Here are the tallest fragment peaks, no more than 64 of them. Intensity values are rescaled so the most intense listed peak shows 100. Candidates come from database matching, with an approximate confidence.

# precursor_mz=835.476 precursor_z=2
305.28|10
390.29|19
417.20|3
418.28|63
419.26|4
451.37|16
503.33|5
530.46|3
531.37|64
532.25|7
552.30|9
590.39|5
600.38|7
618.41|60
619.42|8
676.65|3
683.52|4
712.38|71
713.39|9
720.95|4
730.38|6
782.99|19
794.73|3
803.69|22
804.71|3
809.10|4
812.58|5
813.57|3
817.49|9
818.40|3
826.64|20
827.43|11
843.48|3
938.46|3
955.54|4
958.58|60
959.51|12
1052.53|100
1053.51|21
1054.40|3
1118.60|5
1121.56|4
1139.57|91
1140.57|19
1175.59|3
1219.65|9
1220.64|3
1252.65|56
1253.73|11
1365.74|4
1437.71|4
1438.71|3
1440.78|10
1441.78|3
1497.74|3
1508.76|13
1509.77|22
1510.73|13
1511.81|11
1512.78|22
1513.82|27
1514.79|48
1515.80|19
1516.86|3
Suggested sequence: [+304.2071]-LISPQDC[+57.0215]TK[+304.2071] (prob. 99%)
Elemental formula: C60[13C]14H126N14[15N]4O22S; Share of listed intensity explained: 72%; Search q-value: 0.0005; Protein: Kallikrein-7 (KLK7, P49862); Residues: 170-178; Protein's organism: Homo sapiens; Neutral mass: 1668.937 Da
Peaks accounted for:
- 451.37: y1
- 552.30: y2
- 712.38: y3
- 827.43: y4
- 955.54: y5
- 1052.53: y6
- 1139.57: y7
- 1252.65: y8
- 418.28: b1
- 531.37: b2
- 618.41: b3
- 843.48: b5
- 958.58: b6
- 1118.60: b7
- 1219.65: b8
- 938.46: y5-17
- 1121.56: y7-18
- 600.38: b3-18
- 390.29: a1
- 503.33: a2
- 590.39: a3
- 826.64: prec-18(2+)
- 419.26: b1 iso1
- 532.25: b2 iso1
- 619.42: b3 iso1
- 713.39: y3 iso1
- 959.51: b6 iso1
- 1053.51: y6 iso1
- 1140.57: y7 iso1
- 1220.64: b8 iso1
- 1253.73: y8 iso1

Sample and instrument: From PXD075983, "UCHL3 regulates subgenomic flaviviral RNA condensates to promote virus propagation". Source organism: Homo sapiens. Experimental condition: strain: HEK293; material: streptavidin pulldown of cell lysate; extract: biotinylated proteins (BASU proximity labelling, streptavidin enrichment); mixed conditions: ZIKV sfRNA-BoxB or control RNA motif, Zika virus or mock infection. Enzymatic digestion was performed using trypsin. The instrument in this experiment was Q Exactive HF; ions were fragmented by CID. Fragment masses are of low resolution, good to about 0.5 m/z.